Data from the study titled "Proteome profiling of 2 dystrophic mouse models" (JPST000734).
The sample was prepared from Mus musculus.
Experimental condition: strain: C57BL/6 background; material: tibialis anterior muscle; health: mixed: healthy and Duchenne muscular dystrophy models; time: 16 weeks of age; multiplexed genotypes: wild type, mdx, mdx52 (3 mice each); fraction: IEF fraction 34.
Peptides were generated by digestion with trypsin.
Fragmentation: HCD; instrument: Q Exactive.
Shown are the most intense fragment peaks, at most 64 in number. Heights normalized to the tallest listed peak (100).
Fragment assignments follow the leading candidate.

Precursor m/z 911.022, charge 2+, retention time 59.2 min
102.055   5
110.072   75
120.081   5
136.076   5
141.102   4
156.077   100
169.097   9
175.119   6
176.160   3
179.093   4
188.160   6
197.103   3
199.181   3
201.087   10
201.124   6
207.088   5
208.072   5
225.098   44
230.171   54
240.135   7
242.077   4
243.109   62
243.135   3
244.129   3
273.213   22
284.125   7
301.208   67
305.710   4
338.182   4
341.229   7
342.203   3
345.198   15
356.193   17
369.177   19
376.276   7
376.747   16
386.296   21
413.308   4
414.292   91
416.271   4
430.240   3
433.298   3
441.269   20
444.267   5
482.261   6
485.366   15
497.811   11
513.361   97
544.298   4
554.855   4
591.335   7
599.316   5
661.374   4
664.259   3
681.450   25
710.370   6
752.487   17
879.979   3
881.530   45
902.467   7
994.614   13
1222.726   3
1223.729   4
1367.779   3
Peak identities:
y1 156.077
b3 513.361
b2 414.292
imm H 110.072
b1 301.208
y2 243.109
tag ion 230.171
b7 881.530
y2-18 225.098
b5 681.450
a1 273.213
a2 386.296
internal-PAAE 369.177
b6 752.487
y3 356.193
a3 485.366
b8 994.614
internal-AE 201.087
internal-PA 169.097
internal-PAA 240.135
internal-PAAEL 482.261
internal-IS 201.124
imm E 102.055
y6 599.316
b10 iso1 1223.729
y3-18 338.182
internal-PA-28 141.102
b10 1222.726
internal-EL 243.135
internal-LLD 342.203
internal-SGV 244.129
Possible identities:
  [TMT6plex]-ALVPAAELLDSGVISH	99%
Modified residues: a TMT 6/10/11-plex tag on the N-terminus
Share of listed intensity explained: 81%
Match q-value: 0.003